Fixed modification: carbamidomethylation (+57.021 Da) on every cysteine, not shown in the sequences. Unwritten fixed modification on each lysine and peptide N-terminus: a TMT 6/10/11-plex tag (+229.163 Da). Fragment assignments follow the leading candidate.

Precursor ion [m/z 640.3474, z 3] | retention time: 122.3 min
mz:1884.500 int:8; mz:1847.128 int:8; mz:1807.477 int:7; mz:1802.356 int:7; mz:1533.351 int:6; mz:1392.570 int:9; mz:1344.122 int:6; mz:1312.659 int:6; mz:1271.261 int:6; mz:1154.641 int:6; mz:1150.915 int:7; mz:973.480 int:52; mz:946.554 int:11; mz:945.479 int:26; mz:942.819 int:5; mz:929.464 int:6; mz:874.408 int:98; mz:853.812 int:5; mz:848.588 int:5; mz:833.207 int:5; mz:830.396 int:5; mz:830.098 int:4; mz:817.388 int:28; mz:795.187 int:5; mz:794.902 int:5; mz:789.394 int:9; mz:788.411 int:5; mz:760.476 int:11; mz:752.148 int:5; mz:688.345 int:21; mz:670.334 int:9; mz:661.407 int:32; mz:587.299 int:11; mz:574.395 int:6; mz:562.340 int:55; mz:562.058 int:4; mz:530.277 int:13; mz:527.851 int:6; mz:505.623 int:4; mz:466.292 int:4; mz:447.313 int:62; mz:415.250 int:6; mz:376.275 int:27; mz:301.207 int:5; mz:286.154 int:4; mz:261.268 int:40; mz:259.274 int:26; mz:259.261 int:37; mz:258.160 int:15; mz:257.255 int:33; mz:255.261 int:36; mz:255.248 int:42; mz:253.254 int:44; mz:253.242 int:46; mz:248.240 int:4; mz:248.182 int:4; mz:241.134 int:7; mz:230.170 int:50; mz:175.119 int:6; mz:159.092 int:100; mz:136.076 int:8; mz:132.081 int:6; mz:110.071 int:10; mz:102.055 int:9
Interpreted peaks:
y1+ +K: 376.275
y2+ +A: 447.313
y3+ +D: 562.340
y4+ +V: 661.407
y5+ +V: 760.476
y6+ +W: 946.554
b1+ +A: 301.207
b2+ +N: 415.250
b3+ +D: 530.277
b4+ +G: 587.299
b5+ +T: 688.345
b6+ +E: 817.388
b7+ +G: 874.408
b8+ +V: 973.480
b5-H2O+: 670.334
a6+: 789.394
a8+: 945.479
internal VW-CO: 258.160
internal VW: 286.154
E immonium: 102.055
W immonium: 159.092
whole tag: 230.170
Potential peptides:
#1 ANDGTEGVWVVDAK, 99%
PTMs: only the fixed ones | Formula: C79[13C]8H137N19[15N]2O27 | Calculated mass: 1918.0202 Da | Precursor mass error: +0.1 ppm | Bond coverage: 13 of 13 | Protein: Sterol carrier protein 2 (MGAL_10B089767, A0A8B6FV39) | Residues: 459-472 | Species: Mytilus galloprovincialis | Measured neutral mass: 1918.020 Da | Stretches of unproven order: none

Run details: The sample analysed here came from Mytilus galloprovincialis. Conditions of this sample: material: oocytes; multiplexed conditions: seawater control, DMSO 1.5 M, ethylene glycol 1.5 M, each cryoprotectant with flash freezing or monitored slow freezing; fraction: 4. Protease used: trypsin. Mass spectrometer: LTQ Orbitrap Elite.